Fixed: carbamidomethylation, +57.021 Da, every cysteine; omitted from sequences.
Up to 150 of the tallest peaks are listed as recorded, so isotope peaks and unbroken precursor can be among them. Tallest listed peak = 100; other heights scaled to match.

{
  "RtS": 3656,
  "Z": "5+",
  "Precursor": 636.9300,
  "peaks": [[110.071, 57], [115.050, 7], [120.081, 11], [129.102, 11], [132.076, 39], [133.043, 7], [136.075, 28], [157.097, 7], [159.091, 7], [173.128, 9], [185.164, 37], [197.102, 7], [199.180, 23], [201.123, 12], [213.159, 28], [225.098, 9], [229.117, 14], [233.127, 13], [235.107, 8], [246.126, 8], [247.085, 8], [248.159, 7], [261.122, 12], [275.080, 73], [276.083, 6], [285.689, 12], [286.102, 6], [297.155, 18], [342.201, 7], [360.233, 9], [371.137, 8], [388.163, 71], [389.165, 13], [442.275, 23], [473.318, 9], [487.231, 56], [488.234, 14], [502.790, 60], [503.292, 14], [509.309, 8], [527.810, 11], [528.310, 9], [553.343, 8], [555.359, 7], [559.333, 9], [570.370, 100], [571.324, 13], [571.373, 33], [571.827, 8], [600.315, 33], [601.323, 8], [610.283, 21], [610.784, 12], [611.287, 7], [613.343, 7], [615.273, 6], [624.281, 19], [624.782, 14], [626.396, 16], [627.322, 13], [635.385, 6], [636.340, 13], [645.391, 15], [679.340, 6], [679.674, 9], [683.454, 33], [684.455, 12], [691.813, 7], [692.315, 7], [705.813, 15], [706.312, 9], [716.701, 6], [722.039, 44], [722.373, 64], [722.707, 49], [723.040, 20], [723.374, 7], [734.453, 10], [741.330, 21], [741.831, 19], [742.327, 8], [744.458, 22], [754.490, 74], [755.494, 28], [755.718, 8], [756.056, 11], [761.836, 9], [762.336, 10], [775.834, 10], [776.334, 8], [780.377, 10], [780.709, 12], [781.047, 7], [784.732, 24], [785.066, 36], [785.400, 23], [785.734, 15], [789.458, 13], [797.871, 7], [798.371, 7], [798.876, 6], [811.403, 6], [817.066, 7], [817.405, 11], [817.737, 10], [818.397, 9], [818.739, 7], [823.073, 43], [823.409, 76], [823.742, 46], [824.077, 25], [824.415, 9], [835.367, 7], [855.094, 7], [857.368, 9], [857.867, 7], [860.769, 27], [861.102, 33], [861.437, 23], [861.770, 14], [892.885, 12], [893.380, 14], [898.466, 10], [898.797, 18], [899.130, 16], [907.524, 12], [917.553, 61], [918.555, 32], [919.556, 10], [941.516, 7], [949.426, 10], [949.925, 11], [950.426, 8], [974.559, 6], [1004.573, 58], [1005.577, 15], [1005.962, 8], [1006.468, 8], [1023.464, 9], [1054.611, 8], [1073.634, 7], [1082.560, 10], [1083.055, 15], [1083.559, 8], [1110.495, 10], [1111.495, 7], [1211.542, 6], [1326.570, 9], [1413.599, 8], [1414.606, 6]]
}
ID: NCIVLIDSTPYRQWYESHYALPLGRK as its M+1 isotope (prob. 90%)
Matched intensity: 64%
Source protein: Small ribosomal subunit protein eS8 (RPS8, P62241)
Position in protein: 99-124
Organism: Homo sapiens
Neutral mass: 3179.614 Da (M+1 peak)
Residues the ladder does not order: N1-C2, P10-E16, G24-K26
Assigned peaks:
360.233 → y3
473.318 → y4
570.370 → y5
285.689 → y5^2+
683.454 → y6
754.490 → y7
917.553 → y8
1054.611 → y9
527.810 → y9^2+
571.324 → y10^2+
1082.560 → y17^2+
722.039 → y17^3+
755.718 → y18^3+
784.732 → y19^3+
823.073 → y20^3+
860.769 → y21^3+
898.466 → y22^3+
275.080 → b2
388.163 → b3
487.231 → b4
600.315 → b5
129.102 → y1-H2O
553.343 → y5-NH3
371.137 → b3-NH3
811.403 → b7-NH3
247.085 → a2
185.164 → int(IV-CO)
197.102 → int(SH-CO)
201.123 → int(ID-CO)
213.159 → int(IV)
225.098 → int(SH)
229.117 → int(ID)
233.127 → int(PY-CO)
235.107 → int(YA)
261.122 → int(PY)
342.201 → int(LID)
110.071 → immonium H
133.043 → immonium C(cam)
136.075 → immonium Y
159.091 → immonium W
276.083 → b2 iso1
389.165 → b3 iso1
488.234 → b4 iso1
528.310 → y9^2+ iso1
571.373 → y5 iso1
571.827 → y10^2+ iso1
601.323 → b5 iso1
684.455 → y6 iso1
722.373 → y17^3+ iso1
722.707 → y17^3+ iso2
723.040 → y17^3+ iso3
755.494 → y7 iso1
756.056 → y18^3+ iso1
785.066 → y19^3+ iso1
785.400 → y19^3+ iso2
785.734 → y19^3+ iso3
823.409 → y20^3+ iso1
823.742 → y20^3+ iso2
824.077 → y20^3+ iso3
861.102 → y21^3+ iso1
861.437 → y21^3+ iso2
861.770 → y21^3+ iso3
898.797 → y22^3+ iso1
899.130 → y22^3+ iso2
918.555 → y8 iso1
919.556 → y8 iso2
1083.055 → y17^2+ iso1
1083.559 → y17^2+ iso2

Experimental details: Organism(s): Homo sapiens. Protein cleavage by trypsin. The fragmentation method was HCD.